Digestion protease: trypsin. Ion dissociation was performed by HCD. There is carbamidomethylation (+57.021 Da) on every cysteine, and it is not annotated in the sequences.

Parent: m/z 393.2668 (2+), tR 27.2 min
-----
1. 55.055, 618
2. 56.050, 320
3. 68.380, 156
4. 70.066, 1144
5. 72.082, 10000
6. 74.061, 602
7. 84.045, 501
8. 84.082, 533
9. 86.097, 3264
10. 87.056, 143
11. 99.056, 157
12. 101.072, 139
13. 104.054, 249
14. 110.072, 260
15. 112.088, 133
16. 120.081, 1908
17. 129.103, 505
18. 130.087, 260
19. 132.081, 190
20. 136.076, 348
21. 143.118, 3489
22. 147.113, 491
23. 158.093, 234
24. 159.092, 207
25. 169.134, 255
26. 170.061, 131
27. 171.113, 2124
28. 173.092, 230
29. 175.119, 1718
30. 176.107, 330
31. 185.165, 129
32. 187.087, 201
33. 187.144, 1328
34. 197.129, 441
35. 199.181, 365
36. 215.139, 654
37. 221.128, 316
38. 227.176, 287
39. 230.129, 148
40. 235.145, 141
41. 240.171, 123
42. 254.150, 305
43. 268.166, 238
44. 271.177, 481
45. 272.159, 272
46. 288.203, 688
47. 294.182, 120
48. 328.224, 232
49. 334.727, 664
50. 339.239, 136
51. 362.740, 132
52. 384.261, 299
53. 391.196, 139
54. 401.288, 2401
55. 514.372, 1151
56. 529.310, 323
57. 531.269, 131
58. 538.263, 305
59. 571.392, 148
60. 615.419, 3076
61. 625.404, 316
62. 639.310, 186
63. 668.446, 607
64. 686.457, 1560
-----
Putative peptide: VATIIIR
Certainty: 60%
Not ruled out: VATLILR, 35%
Measured neutral mass: 784.519 Da
Fragment ions for the leading candidate: 175.119 (y1 +R), 288.203 (y2 +I), 401.288 (y3 +I), 514.372 (y4 +I), 615.419 (y5 +T), 686.457 (y6 +A), 171.113 (b2 +VA), 272.159 (b3 +T), 158.093 (y1-NH3), 271.177 (y2-NH3), 668.446 (y6-H2O), 334.727 (y6-H2O 2+), 254.150 (b3-H2O), 143.118 (a2), 384.261 (parent-H2O 2+), 173.092 (internal-AT), 187.144 (internal-TI-CO), 197.129 (internal-TI-H2O), 199.181 (internal-II-CO), 215.139 (internal-TI), 227.176 (internal-II), 328.224 (internal-TII), 72.082 (Imm-V), 74.061 (Imm-T), 86.097 (Imm-L/I), 112.088 (Imm-R-NH3)